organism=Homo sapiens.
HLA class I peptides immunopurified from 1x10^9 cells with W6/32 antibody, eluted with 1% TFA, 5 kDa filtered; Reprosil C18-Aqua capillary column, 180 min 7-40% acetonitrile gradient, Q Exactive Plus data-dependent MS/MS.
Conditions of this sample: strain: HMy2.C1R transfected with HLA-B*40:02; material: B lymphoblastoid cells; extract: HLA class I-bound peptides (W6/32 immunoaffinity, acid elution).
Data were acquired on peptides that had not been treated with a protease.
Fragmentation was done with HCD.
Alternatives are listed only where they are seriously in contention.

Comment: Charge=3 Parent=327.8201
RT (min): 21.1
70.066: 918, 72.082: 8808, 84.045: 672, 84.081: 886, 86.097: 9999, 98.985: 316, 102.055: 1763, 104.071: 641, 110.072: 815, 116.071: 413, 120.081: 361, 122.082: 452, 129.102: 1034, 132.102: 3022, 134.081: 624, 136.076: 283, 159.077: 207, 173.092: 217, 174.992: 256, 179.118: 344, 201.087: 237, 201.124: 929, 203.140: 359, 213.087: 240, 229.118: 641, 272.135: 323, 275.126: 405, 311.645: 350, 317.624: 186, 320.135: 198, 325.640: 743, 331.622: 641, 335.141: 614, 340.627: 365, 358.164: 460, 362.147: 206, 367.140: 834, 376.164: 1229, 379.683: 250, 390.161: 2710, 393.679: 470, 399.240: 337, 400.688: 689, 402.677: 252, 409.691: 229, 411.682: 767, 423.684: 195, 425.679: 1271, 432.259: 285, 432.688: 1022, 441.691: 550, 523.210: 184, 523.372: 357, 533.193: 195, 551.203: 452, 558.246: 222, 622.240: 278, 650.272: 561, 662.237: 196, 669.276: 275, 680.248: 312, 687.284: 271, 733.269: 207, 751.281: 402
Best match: VEM[+15.9949]HHEAL
Match probability: 99%
PTMs: oxidation on M3
Chemical formula: C41H64N12O14S
Precursor error: -0.1 ppm
Cleavages seen: 5 of 7
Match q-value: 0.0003
Observed mass: 980.438 Da
Residues the ladder does not order: M3-H5
Ion assignments: Imm-V = 72.08; Imm-E-18 = 84.05; Imm-L/I = 86.10; Imm-E = 102.06; Imm-H = 110.07; y1 = 132.10; int EA-28 = 173.09; int EA = 201.09; a2 = 201.12; y2 = 203.14; b2 = 229.12; int HH = 275.13; b5^2 = 325.64; b6^2 = 390.16; y7-64^2 = 409.69; b7^2 = 425.68; y7-18^2 = 432.69; y7^2 = 441.69; int EM[+15.9949]HH = 551.20; b5 = 650.27